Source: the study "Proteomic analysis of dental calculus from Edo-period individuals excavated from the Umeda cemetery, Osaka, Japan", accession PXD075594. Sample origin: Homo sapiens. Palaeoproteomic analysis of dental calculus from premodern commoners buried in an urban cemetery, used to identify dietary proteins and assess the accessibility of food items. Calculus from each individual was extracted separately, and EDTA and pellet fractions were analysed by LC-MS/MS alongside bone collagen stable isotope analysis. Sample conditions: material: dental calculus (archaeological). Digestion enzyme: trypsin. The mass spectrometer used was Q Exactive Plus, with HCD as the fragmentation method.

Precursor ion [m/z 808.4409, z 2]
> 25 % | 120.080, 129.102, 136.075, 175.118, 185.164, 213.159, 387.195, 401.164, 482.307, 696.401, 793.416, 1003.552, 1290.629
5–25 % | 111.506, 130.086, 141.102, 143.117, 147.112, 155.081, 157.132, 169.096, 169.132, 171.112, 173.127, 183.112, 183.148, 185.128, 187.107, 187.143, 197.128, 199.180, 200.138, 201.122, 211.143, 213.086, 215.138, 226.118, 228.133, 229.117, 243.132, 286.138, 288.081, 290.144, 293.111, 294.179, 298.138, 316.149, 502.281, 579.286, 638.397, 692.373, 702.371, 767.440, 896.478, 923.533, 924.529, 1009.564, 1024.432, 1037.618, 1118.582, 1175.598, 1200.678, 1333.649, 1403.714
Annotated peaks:
1003.552,y8
213.159,b2
185.164,a2
1290.629,y11
120.080,immonium F
175.118,y1
793.416,y6
401.164,int IN(deam)GN(deam)
579.286,y4
201.122,int IN(deam)-CO
229.117,int IN(deam)
288.081,int N(deam)GN(deam)
197.128,int IT-H2O
1403.714,y12
692.373,y5
183.148,int PI-CO
1175.598,y10
215.138,int IT
211.143,int PI
502.281,y8^2
1118.582,y9
187.143,int IT-CO
213.086,int N(deam)P
286.138,int IN(deam)G
Match: LVIN(deam)GN(deam)PITIFQER (secure, 99%)
Modified residues: deamidation on N4 and deamidation on N6 | Precursor mass error: +3.4 ppm | Matched intensity: 55% | Bond coverage: 9 of 13 | From protein: Glyceraldehyde-3-phosphate dehydrogenase (GAPDH, P04406) | Measured neutral mass: 1614.867 Da